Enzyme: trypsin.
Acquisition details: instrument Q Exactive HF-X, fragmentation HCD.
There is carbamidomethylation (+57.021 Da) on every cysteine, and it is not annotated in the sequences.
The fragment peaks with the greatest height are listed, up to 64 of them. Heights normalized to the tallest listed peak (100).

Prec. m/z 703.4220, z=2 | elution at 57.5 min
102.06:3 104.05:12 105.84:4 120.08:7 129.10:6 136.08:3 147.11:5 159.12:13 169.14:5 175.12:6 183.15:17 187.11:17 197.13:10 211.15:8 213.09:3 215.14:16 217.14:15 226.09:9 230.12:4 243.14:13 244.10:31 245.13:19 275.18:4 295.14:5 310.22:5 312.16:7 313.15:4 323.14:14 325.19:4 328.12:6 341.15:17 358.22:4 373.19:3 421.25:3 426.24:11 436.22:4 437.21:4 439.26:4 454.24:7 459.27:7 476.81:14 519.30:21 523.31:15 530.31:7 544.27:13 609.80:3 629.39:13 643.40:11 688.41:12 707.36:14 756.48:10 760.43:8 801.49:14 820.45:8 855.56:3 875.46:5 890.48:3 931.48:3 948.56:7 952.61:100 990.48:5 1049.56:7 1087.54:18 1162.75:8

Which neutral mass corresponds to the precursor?
With 1.00728 as the proton mass, (m/z − 1.00728) × 2 = 1404.829 Da.

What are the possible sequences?
ENPLPVILAGVQR
Certainty: 0.99

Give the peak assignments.
102.06: a1, 175.12: y1, 226.09: b2-H2O, 244.10: b2, 310.22: int LPV, 313.15: a3, 323.14: b3-H2O, 325.19: int NPL, 341.15: b3, 426.24: a4, 436.22: b4-H2O, 437.21: b4-NH3, 454.24: b4, 459.27: y4, 476.81: y9²⁺, 530.31: y5, 643.40: y6, 756.48: y7, 855.56: y8, 952.61: y9, 1162.75: y11
Another precursor seems to contribute: ELLTQLGMPFQK [z=2] - 147.11: y1, 243.14: b2, 275.18: y2, 519.30: y4, 707.36: y6, 820.45: y7, 1049.56: y9